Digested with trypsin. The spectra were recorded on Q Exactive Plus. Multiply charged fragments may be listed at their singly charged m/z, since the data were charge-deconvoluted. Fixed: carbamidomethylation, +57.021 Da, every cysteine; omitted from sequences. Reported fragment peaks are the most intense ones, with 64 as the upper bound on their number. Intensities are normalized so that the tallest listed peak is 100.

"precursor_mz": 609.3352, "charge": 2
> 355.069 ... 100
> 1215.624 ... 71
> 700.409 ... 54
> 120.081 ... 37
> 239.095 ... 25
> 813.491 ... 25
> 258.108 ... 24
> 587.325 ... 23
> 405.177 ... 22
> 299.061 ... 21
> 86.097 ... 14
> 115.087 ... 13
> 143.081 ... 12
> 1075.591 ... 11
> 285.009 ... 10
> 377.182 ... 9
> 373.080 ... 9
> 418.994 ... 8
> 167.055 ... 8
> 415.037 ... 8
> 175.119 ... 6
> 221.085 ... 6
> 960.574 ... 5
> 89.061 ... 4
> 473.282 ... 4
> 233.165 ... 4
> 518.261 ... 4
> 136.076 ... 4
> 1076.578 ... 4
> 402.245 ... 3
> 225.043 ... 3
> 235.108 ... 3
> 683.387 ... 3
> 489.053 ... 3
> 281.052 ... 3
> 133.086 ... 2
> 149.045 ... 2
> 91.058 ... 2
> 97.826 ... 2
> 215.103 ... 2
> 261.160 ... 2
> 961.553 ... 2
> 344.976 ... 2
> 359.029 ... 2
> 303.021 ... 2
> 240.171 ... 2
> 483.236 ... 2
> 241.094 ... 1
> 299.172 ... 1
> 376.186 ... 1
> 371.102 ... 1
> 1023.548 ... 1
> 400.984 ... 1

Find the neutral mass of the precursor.
Applying (m/z − 1.00728) × 2 yields 1216.656 Da.

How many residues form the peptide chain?
The peptide has 10 residues.

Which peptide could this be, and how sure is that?
[+43.0058]-VDFILNAQVR - 0.85

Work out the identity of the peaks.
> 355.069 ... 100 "unassigned"
> 1215.624 ... 71 "unassigned"
> 700.409 ... 54 "y6"
> 120.081 ... 37 "F immonium"
> 239.095 ... 25 "unassigned"
> 813.491 ... 25 "y7"
> 258.108 ... 24 "b2"
> 587.325 ... 23 "y5"
> 405.177 ... 22 "b3"
> 299.061 ... 21 "unassigned"
> 86.097 ... 14 "L/I immonium"
> 115.087 ... 13 "a1"
> 143.081 ... 12 "b1"
> 1075.591 ... 11 "y9"
> 285.009 ... 10 "unassigned"
> 377.182 ... 9 "a3"
> 373.080 ... 9 "unassigned"
> 418.994 ... 8 "unassigned"
> 167.055 ... 8 "unassigned"
> 415.037 ... 8 "unassigned"
> 175.119 ... 6 "y1"
> 221.085 ... 6 "unassigned"
> 960.574 ... 5 "unassigned"
> 89.061 ... 4 "unassigned"
> 473.282 ... 4 "y4"
> 233.165 ... 4 "internal FI-CO"
> 518.261 ... 4 "b4"
> 136.076 ... 4 "unassigned"
> 1076.578 ... 4 "unassigned"
> 402.245 ... 3 "y3"
> 225.043 ... 3 "unassigned"
> 235.108 ... 3 "unassigned"
> 683.387 ... 3 "y6-NH3"
> 489.053 ... 3 "unassigned"
> 281.052 ... 3 "unassigned"
> 133.086 ... 2 "unassigned"
> 149.045 ... 2 "unassigned"
> 91.058 ... 2 "unassigned"
> 97.826 ... 2 "unassigned"
> 215.103 ... 2 "unassigned"
> 261.160 ... 2 "internal FI"
> 961.553 ... 2 "unassigned"
> 344.976 ... 2 "unassigned"
> 359.029 ... 2 "unassigned"
> 303.021 ... 2 "unassigned"
> 240.171 ... 2 "unassigned"
> 483.236 ... 2 "unassigned"
> 241.094 ... 1 "unassigned"
> 299.172 ... 1 "internal LNA"
> 376.186 ... 1 "internal DFI"
> 371.102 ... 1 "unassigned"
> 1023.548 ... 1 "unassigned"
> 400.984 ... 1 "unassigned"